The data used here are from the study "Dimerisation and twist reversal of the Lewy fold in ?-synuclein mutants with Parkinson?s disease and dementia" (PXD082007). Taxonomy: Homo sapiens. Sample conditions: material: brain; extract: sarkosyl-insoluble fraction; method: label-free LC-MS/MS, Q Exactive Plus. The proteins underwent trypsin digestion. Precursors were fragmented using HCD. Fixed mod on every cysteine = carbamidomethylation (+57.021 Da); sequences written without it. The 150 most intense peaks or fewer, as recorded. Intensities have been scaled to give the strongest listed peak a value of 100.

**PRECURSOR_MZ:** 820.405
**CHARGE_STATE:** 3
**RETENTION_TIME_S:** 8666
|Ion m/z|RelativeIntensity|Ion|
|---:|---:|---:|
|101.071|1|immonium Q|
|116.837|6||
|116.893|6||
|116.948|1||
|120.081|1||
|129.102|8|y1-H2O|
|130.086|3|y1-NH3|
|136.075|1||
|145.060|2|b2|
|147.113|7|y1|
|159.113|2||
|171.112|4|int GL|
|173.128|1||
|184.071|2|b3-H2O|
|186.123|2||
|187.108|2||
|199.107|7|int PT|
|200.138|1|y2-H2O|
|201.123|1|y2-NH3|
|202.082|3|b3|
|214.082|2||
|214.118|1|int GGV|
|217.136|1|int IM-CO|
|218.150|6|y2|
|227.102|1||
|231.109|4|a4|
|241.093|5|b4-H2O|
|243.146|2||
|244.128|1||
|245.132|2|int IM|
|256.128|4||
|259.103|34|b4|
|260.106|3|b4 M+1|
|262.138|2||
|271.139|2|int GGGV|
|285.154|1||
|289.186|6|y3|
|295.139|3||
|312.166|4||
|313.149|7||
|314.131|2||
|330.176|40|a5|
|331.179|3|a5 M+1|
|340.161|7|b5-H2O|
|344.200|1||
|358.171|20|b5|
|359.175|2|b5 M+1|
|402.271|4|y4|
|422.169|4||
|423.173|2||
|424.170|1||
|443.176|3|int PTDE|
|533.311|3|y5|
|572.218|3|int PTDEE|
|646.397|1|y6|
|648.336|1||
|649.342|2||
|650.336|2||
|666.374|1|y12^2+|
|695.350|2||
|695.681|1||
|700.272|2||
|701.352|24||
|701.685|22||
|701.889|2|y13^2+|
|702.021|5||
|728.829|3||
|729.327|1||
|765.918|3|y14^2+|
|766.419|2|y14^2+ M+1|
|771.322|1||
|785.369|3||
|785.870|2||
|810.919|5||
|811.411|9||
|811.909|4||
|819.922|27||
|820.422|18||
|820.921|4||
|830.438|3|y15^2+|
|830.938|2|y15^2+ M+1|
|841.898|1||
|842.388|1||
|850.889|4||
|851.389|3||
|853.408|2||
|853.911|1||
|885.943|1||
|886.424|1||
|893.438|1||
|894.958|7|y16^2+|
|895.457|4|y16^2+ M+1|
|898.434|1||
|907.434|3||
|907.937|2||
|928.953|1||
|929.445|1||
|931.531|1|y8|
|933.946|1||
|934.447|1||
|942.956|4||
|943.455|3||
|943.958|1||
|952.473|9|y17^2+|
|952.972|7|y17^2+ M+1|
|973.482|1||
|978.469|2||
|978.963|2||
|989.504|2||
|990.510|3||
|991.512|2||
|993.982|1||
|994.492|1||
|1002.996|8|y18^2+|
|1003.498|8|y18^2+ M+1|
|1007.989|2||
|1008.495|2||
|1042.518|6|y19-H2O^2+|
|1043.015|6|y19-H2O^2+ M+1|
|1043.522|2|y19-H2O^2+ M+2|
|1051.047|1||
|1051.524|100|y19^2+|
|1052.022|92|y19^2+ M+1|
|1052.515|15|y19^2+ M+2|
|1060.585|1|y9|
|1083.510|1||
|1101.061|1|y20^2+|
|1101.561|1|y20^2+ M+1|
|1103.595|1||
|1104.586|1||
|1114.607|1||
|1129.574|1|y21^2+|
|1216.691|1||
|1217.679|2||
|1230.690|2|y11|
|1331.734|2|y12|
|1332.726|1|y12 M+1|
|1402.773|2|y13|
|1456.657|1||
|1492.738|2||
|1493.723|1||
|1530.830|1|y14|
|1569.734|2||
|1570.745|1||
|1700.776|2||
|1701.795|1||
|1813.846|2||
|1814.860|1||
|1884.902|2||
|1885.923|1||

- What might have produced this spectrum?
  SGGGVPTDEEQATGLEREIMLAAK, very high, 99%

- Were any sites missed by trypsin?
  The enzyme failed to cut after R17, giving a count of 1.

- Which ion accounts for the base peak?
  Ion: y19^2+. m/z: 1051.524. Corresponds to the last 19 residues (PTDEEQATGLEREIMLAAK), charge 2+.